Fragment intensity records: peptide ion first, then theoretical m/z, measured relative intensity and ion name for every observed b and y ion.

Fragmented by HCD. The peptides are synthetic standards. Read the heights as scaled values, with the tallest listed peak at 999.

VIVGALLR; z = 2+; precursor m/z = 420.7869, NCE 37
(628.414,999) y(6)
(529.346,569) y(5)
(175.119,300) y(1)
(213.160,290) b(2)
(472.324,70) y(4)
(741.498,70) y(7)
(288.203,40) y(2)
(401.287,40) y(3)

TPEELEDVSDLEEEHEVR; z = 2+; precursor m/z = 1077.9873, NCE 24
(1242.560,999) y(10)
(175.119,500) y(1)
(570.277,500) b(5)
(814.346,500) b(7)
(913.415,250) b(8)
(1040.501,250) y(8)
(1341.628,250) y(11)
(1456.655,250) y(12)
(1585.698,250) y(13)

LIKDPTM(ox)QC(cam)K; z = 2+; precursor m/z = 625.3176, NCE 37
(780.338,999) y(6)
(895.365,326) y(7)
(512.234,247) y(8)(2+)
(1023.460,247) y(8)
(470.297,236) b(4)
(307.143,191) y(2)
(582.237,135) y(4)
(227.175,112) b(2)
(390.673,101) y(6)(2+)
(435.202,101) y(3)
(683.285,101) y(5)
(147.113,67) y(1)
(568.776,34) y(9)(2+)
(1136.544,34) y(9)

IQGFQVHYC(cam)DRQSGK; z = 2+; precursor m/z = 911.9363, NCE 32
(1150.506,999) y(9)
(791.365,811) y(13)(2+)
(1013.447,623) y(8)
(850.384,458) y(7)
(575.326,423) y(5)
(1249.574,423) y(10)
(242.150,294) b(2)
(810.426,282) b(7)
(855.394,188) y(14)(2+)
(299.171,176) b(3)
(575.757,176) y(9)(2+)
(1377.633,165) y(11)
(973.489,129) b(8)
(1581.723,129) y(13)
(446.240,118) b(4)
(762.854,118) y(12)(2+)
(1248.547,106) b(10)
(574.298,71) b(5)
(673.367,71) b(6)
(291.166,59) y(3)
(689.320,59) y(11)(2+)
(838.884,47) b(14)(2+)
(147.113,35) y(1)

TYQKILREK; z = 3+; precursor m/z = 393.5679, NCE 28
(539.324,999) y(8)(2+)
(658.425,646) y(5)
(545.341,514) y(4)
(457.793,426) y(7)(2+)
(147.113,382) y(1)
(786.520,338) y(6)
(393.763,220) y(6)(2+)
(432.257,191) y(3)
(265.118,103) b(2)
(329.716,88) y(5)(2+)
(276.155,44) y(2)

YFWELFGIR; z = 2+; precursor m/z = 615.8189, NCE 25
(920.499,999) y(7)
(734.420,310) y(6)
(311.139,280) b(2)
(605.377,220) y(5)
(492.293,190) y(4)
(460.753,160) y(7)(2+)
(345.224,100) y(3)
(1067.567,90) y(8)
(497.218,60) b(3)
(626.261,60) b(4)
(534.287,50) y(8)(2+)
(175.119,40) y(1)
(739.345,30) b(5)
(288.203,10) y(2)
(886.413,10) b(6)

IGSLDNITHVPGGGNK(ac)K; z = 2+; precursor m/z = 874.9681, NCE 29
(699.378,999) y(7)
(1050.558,420) b(10)
(951.489,190) b(9)
(1036.553,190) y(10)
(798.447,140) y(8)
(935.506,130) y(9)
(317.218,80) y(2)
(789.915,50) y(15)(2+)
(258.145,40) b(3)
(1263.680,40) y(12)
(147.113,30) y(1)
(486.256,30) b(5)
(600.299,30) b(6)
(602.326,30) y(6)
(713.383,30) b(7)
(801.915,30) b(16)(2+)
(818.426,30) y(16)(2+)
(1149.637,30) y(11)

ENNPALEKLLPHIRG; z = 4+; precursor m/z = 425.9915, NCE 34
(579.336,999) y(5)
(290.172,350) y(5)(2+)
(692.420,210) y(6)
(448.610,190) y(12)(3+)
(345.224,170) y(3)
(482.283,170) y(4)
(805.504,160) y(7)
(467.303,110) y(8)(2+)
(241.645,100) y(4)(2+)
(623.885,100) y(11)(2+)
(588.367,80) y(10)(2+)
(346.714,70) y(6)(2+)
(531.825,70) y(9)(2+)
(672.411,50) y(12)(2+)
(232.140,40) y(2)
(403.256,40) y(7)(2+)
(416.259,40) y(11)(3+)
(244.093,30) b(2)
(392.580,30) y(10)(3+)
(933.599,30) y(8)
(1062.642,20) y(9)
(311.871,10) y(8)(3+)

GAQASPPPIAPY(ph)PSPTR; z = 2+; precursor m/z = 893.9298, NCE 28
(686.837,999) y(12)(2+)
(1372.666,410) y(12)
(897.387,270) y(7)
(1275.613,180) y(11)
(638.310,170) y(11)(2+)
(968.424,150) y(8)
(1178.561,110) y(10)
(415.194,100) b(5)
(257.124,80) b(3)
(328.162,50) b(4)
(1459.698,50) y(13)
(730.353,40) y(13)(2+)
(512.246,30) b(6)
(557.304,30) y(5)
(589.784,30) y(10)(2+)
(890.473,30) b(10)
(819.436,20) b(9)
(1081.508,20) y(9)
(1530.735,20) y(14)
(129.066,10) b(2)
(609.299,10) b(7)